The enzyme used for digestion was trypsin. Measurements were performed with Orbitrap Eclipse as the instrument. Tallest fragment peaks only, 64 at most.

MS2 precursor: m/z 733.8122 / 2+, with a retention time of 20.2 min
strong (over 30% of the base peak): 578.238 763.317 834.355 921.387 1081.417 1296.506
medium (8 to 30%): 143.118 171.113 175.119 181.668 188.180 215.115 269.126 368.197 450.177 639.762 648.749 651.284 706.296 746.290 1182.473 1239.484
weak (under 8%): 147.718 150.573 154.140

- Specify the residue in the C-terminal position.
  The residue is arginine (R).

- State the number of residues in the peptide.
  The peptide is 14 residues long.

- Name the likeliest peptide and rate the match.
  VAGGTC(cam)SAGQQC(cam)DR
Certainty: 99%
Runners-up: none

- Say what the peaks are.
  143.118 [a2], 171.113 [b2], 175.119 [y1], 368.197 [b5-H2O], 450.177 [y3], 578.238 [y4], 706.296 [y5], 746.290 [y6-NH3], 763.317 [y6], 834.355 [y7], 921.387 [y8], 1081.417 [y9], 1182.473 [y10], 1239.484 [y11], 1296.506 [y12]

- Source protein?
  Probable membrane protein (Rv1004c, O05589), residues 43 to 56.

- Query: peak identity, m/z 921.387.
  That's y8 at m/z 921.387, in other words the last 8 residues (SAGQQCDR), charge 1+.

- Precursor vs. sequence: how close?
  The deviation from the calculated m/z of 733.8092 is +4.1 ppm.